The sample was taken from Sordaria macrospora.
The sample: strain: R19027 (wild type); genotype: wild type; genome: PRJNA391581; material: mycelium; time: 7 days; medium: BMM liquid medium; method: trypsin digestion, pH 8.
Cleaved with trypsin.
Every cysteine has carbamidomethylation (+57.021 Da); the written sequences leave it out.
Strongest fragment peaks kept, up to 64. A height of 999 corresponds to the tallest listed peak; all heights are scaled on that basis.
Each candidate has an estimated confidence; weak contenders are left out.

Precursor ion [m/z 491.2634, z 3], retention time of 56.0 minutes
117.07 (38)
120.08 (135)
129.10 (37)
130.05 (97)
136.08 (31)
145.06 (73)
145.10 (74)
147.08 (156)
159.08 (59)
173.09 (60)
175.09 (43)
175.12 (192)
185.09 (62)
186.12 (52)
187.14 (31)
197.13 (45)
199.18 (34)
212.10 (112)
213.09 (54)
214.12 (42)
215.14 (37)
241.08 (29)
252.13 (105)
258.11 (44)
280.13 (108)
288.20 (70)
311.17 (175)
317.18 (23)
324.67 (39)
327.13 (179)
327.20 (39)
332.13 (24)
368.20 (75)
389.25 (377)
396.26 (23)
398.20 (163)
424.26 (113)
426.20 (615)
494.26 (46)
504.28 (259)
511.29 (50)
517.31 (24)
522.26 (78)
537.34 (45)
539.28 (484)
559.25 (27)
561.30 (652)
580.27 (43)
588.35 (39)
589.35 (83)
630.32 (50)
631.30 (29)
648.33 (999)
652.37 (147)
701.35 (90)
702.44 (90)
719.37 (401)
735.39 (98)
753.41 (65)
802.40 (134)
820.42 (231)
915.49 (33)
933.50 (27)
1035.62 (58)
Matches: {"DPNVIITASGDTLR": "99%"}
Molecular formula: C62H106N18O23
Calculated mass: 1470.7678 Da
Mass error: +0.4 ppm
Share of listed intensity explained: 79%
Backbone bonds with an ion: 12 of 13
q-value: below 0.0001
From protein: Serine-threonine kinase receptor-associated protein (SMACR_01566, A0A8S8ZWS6)
Protein positions: 179-192
Measured neutral mass: 1470.768 Da
Residues whose order the peaks leave open: D1-P2
Marked peaks: int(SG-CO) = 117.07, int(SG) = 145.06, int(TA-CO) = 145.10, int(AS) = 159.08, int(TA) = 173.09, y1 = 175.12, a2 = 185.09, y3-H2O++ = 186.12, int(IT-CO) = 187.14, int(IT-H2O) = 197.13, int(PN) = 212.10, b2 = 213.09, int(NV) = 214.12, int(IT) = 215.14, y2 = 288.20, int(PNV) = 311.17, y6++ = 324.67, b3 = 327.13, int(NVI) = 327.20, y3 = 389.25, a4 = 398.20, int(PNVI) = 424.26, b4 = 426.20, y4 = 504.28, a5 = 511.29, int(PNVII) = 537.34, b5 = 539.28, y5 = 561.30, y6-H2O = 630.32, y6-NH3 = 631.30, y6 = 648.33, b6 = 652.37, y7 = 719.37, b7 = 753.41, y8-H2O = 802.40, y8 = 820.42, y9-H2O = 915.49, y9 = 933.50